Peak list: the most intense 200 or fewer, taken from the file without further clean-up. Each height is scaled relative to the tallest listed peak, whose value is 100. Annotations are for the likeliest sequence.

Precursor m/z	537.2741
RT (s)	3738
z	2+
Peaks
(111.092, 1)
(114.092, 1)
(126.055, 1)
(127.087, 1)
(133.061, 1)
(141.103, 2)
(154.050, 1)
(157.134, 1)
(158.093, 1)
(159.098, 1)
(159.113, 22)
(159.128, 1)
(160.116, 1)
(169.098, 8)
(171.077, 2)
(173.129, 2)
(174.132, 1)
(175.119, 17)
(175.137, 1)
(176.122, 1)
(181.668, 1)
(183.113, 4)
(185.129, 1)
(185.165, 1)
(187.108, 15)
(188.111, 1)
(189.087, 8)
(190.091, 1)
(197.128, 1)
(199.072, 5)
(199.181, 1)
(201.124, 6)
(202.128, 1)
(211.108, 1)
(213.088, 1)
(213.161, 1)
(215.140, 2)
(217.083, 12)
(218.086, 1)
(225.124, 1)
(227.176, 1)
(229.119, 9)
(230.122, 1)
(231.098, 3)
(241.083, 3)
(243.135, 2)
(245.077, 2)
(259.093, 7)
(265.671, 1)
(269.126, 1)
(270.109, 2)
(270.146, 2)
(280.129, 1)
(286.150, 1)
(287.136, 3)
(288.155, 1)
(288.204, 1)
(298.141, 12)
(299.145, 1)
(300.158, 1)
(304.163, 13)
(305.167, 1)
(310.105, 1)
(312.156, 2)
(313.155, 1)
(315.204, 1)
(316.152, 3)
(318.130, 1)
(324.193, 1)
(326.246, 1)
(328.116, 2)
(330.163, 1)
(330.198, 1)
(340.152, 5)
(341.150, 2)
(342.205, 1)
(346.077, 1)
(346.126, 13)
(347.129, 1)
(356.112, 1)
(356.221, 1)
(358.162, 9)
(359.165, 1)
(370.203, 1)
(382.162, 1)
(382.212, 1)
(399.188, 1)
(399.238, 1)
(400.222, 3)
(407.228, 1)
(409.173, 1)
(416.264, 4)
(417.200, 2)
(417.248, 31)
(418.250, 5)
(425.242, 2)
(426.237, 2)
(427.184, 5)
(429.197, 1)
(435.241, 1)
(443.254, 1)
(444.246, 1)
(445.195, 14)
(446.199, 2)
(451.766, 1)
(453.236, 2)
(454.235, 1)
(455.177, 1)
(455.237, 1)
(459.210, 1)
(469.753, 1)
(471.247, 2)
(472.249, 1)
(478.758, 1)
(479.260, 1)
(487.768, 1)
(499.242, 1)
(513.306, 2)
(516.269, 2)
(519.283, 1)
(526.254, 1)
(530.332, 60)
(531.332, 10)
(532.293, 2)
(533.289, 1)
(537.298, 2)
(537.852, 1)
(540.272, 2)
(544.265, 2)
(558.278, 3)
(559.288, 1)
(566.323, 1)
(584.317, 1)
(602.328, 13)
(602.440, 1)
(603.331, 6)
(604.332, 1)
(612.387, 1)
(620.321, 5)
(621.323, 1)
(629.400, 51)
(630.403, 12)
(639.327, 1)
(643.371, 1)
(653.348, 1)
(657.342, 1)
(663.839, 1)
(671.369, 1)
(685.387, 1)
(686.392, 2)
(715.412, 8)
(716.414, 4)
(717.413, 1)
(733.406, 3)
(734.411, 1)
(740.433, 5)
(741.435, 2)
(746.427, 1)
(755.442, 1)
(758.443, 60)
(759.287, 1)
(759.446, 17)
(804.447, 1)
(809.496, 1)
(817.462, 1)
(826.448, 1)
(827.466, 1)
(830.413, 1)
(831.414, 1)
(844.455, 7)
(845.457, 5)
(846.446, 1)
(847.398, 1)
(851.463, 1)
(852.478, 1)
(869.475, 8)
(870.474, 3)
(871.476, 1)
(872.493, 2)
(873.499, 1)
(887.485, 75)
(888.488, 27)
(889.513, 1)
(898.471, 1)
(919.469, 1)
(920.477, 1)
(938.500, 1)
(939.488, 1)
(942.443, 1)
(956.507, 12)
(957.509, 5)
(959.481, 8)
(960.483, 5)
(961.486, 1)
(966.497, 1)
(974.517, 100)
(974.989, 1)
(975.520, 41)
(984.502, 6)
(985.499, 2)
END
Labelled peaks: y1 +R at 175.119, y5 at 533.289, y6 +S at 620.321, y7 +I at 733.406, y8 +A at 804.447, y9 +D at 919.469, b3 +GPD at 270.109, b4 +A at 341.150, y1-NH3 at 158.093, a2 at 127.087, y1 M+1 at 176.122, y6 M+1 at 621.323, y7 M+1 at 734.411, y9 M+1 at 920.477
Top hit: GPDAISGGLMR
Probability: 90%
Modified residues: none
Elemental formula: C44H76N14O15S
Monoisotopic mass: 1072.5335 Da
Precursor mass error: +0.1 ppm
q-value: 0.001
Source protein: Conserved protein (Rv1191, O05293)
Position in protein: 138-148
Another precursor seems to contribute: VSEEVLLER, 2+, precursor 537.30. Ions: b2 at 187.108, y2 at 304.163, b3 at 316.152, y3 at 417.248, b4 at 445.195, y4 at 530.332, b5 at 544.265, y5 at 629.400, y6 at 758.443, y7 at 887.485, y8 at 974.517

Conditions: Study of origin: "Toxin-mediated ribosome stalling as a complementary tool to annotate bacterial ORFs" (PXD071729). The sample under study is from Mycobacterium tuberculosis H37Rv. Proteins were proteolysed with trypsin. Tandem mass spectra were obtained on Orbitrap Eclipse.